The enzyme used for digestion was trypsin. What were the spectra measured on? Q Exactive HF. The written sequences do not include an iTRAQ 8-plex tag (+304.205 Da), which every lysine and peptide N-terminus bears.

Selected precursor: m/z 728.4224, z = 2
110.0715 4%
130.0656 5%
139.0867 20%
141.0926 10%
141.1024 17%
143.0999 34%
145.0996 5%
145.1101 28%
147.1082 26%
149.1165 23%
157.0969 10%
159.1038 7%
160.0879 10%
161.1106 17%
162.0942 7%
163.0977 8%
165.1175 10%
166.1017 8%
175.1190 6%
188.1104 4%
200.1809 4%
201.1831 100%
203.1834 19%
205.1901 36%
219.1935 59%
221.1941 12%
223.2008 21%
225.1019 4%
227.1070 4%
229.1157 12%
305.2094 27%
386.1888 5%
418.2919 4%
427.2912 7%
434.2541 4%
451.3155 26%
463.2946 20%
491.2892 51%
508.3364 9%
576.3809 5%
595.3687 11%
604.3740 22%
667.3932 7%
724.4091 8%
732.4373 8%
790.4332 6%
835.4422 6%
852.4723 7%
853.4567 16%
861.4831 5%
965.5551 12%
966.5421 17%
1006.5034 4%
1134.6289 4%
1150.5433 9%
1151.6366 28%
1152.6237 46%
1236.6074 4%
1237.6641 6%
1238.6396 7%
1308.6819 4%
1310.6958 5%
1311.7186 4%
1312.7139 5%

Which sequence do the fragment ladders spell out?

Precursor at m/z 728.4224 and 2+, hence neutral mass 1454.830 Da.

Reading from the C-terminal end, the y series starts at water plus a proton (19.018):
y1 451.3155: +432.2977 = K(+304.21)
y2 508.3364: +57.0209 = G
y3 595.3687: +87.0323 = S
y4 724.4091: +129.0404 = E
y5 852.4723: +128.0632 = Q
y6 965.5551: +113.0828 = L/I
The last y ion falls 490.28 short of MH+, which corresponds to W with the terminal +304.21

b ions: N-terminus first, starting mass one proton (1.007):
b1 491.2892: +490.2819 = W with the terminal +304.21
b2 604.3740: +113.0848 = L/I
b3 732.4373: +128.0633 = Q
b4 861.4831: +129.0458 = E
Interval from the last b ion to the full peptide (MH+ less H2O): 576.34 = an open gap

The matched peptide reads WLQESGK and has a calculated mass of 1454.834 Da. The mass differences alone cannot distinguish L from I.

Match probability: 0.99
What each peak is:
- b1+, 491.2892
- whole tag, 305.2094
- y1+, 451.3155
- b2+, 604.3740
- a1+, 463.2946
- y6+, 965.5551
- y3+, 595.3687
- y2+, 508.3364
- b3+, 732.4373
- y4+, 724.4091
- y5+, 852.4723
- y5-NH3+, 835.4422
- b4+, 861.4831
- a2+, 576.3809